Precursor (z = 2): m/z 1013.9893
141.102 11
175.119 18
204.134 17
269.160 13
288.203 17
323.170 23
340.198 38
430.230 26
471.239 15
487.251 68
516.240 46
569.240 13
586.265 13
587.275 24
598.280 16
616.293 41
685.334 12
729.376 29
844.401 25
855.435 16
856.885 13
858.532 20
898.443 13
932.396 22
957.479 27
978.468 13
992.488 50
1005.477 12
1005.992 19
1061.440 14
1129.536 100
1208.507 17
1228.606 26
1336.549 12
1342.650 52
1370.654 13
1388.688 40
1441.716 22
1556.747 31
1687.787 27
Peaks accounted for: 204.134 is y2+, 430.230 is y4+, 487.251 is y5+, 616.293 is y6+, 729.376 is y7+, 844.401 is y8+, 1129.536 is y11+, 1228.606 is y12+, 1342.650 is y13+, 1441.716 is y14+, 1556.747 is y15+, 1687.787 is y16+, 340.198 is b3+, 471.239 is b4+, 586.265 is b5+, 685.334 is b6+, 898.443 is b8+, 598.280 is y6-H2O+, 323.170 is b3-NH3+, 569.240 is b5-NH3+, 1005.477 is prec-NH3++
Peptide call: (carb)-APKMDVNVGDIDIEGPEGK (0.98)
PTMs: carbamylation on the N-terminus
Formula: C85H139N23O32S
Calculated mass: 2025.9677 Da
Precursor mass error: -1.8 ppm
Cleavages seen: 12 of 18
Protein: Neuroblast differentiation-associated protein AHNAK (AHNAK, Q09666)
Location: 1617-1635
Taxon: Homo sapiens
Observed mass: 2025.964 Da

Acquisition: The material is from Homo sapiens. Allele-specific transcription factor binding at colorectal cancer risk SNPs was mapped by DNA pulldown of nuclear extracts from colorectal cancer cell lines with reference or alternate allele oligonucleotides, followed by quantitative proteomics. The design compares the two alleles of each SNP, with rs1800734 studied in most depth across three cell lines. Recorded for this sample: strain: LoVo. Digest: trypsin. Fragmentation method: HCD.